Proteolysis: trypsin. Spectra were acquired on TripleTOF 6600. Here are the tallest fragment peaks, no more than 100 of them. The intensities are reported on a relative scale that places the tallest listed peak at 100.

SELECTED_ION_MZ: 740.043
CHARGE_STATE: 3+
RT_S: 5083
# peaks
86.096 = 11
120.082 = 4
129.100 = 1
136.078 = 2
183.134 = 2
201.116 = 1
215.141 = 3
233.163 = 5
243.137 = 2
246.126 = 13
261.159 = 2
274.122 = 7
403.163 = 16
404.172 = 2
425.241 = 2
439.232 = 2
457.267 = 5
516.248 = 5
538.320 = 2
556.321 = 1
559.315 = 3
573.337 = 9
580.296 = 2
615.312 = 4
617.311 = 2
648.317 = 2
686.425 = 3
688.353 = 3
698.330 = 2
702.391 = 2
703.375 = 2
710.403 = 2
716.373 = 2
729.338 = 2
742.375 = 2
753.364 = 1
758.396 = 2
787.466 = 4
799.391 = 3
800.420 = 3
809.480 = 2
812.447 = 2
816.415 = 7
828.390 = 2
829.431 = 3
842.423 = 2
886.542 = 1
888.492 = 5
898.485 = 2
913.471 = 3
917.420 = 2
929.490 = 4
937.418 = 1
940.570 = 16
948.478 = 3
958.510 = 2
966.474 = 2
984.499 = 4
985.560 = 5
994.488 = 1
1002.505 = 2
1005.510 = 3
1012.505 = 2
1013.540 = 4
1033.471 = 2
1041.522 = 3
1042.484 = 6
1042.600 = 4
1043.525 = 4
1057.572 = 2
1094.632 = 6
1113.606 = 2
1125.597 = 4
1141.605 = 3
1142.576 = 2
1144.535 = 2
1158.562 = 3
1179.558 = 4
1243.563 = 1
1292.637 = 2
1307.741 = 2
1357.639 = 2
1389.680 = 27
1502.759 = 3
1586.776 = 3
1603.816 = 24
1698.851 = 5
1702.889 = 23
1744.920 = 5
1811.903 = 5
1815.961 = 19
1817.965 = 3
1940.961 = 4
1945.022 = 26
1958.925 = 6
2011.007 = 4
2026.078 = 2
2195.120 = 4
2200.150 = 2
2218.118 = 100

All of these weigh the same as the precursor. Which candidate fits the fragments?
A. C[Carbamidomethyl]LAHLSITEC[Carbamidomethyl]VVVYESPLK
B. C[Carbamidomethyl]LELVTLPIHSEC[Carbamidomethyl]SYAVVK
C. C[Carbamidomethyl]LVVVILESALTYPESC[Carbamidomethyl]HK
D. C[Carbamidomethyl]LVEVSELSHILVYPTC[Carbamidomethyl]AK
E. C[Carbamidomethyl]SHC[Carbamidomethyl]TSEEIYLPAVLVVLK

Result: B, C[Carbamidomethyl]LELVTLPIHSEC[Carbamidomethyl]SYAVVK. Match counts for b and y ions: 3 for A, 14 for B, 2 for C, 2 for D and 1 for E.

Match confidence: 0.99
Matched peaks:
mz,ion
1042.484,y9
1179.558,y10 +H
1292.637,y11 +I
1389.680,y12 +P
1502.759,y13 +L
1603.816,y14 +T
1702.889,y15 +V
1815.961,y16 +L
1945.022,y17 +E
274.122,b2 +C[Carbamidomethyl]L
403.163,b3 +E
516.248,b4 +L
615.312,b5 +V
716.373,b6 +T
129.100,y1-H2O
1586.776,y14-NH3
246.126,a2
2218.118,prec
86.096,imm(L/I)
136.078,imm(Y)